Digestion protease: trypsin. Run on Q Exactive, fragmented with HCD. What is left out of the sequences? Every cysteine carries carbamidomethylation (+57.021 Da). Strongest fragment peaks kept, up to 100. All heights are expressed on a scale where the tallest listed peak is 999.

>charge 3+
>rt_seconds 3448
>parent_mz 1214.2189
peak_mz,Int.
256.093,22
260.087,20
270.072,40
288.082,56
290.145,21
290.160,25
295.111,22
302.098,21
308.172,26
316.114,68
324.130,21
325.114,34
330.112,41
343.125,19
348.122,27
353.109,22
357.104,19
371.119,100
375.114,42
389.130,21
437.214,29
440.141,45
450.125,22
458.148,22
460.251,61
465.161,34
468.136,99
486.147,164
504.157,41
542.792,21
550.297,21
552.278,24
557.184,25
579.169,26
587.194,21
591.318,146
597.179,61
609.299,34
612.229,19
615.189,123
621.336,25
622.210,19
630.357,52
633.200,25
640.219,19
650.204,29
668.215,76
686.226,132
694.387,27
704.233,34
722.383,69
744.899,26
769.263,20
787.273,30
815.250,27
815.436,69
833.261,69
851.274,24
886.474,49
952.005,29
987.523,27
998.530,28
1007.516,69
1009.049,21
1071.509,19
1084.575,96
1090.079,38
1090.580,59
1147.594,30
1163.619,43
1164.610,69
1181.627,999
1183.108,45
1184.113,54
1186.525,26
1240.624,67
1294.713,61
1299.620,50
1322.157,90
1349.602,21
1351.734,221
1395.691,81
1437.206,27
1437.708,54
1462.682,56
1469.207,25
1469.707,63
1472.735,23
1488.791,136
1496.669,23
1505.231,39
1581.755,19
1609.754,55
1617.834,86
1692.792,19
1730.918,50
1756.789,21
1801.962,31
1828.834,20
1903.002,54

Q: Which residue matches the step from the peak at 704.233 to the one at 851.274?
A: The peaks are 147.041 apart, matching methionine (M) with oxidation with residue mass 147.035.

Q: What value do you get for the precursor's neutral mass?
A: Using (m/z − 1.00728) × 3, the mass is 3639.635 Da.

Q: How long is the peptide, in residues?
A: Residue count: 34.

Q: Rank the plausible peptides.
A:
1. ESGDDEAM[Oxidation]FYDADYITALEHGLPPTAGQGIGIDR - 99%

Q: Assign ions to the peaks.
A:
1181.63,y12
1351.73,y14
486.15,b5-H2O
591.32,y12++
1488.79,y15
686.23,b7-H2O
615.19,b6-H2O
371.12,b4-H2O
1084.58,y11
1322.16,y25++
1617.83,y16
1395.69,y26++
815.44,y8
1164.61,y12-NH3
833.26,b8-H2O
316.11,internal-DEA
1240.62,y24++
1469.71,y27++ isotope
1294.71,y13
460.25,y4
1090.58,y21++ isotope
288.08,internal-GDD
1903.00,y19
1437.71,y27-CH4SO++ isotope
630.36,y6
1730.92,y17
886.47,y9
1183.11,y23++
1163.62,y12-H2O
375.11,internal-SGDD
330.11,internal-EAM[Oxidation]-H2O
504.16,b5
1090.08,y21++
704.23,b7
465.16,internal-YDAD
1801.96,y18
1147.59,y22++
787.27,b8-CH4SO
437.21,internal-LEHG
952.01,y19++
987.52,y10
348.12,internal-EAM[Oxidation]
1437.21,y27-CH4SO++
308.17,internal-HGL
744.90,y15++
1469.21,y27++
633.20,b6
851.27,b8
552.28,internal-PPTAGQ
295.11,internal-M[Oxidation]F
256.09,b3-H2O
324.13,internal-EHG
290.15,y2
302.10,internal-DAD
389.13,b4
542.79,y11++
260.09,internal-SGD

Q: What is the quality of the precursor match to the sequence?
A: Expected m/z 1214.2177; deviation +1.0 ppm.

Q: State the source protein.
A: Lysine--tRNA ligase (lysS, B6EMX2), residues 444 to 477.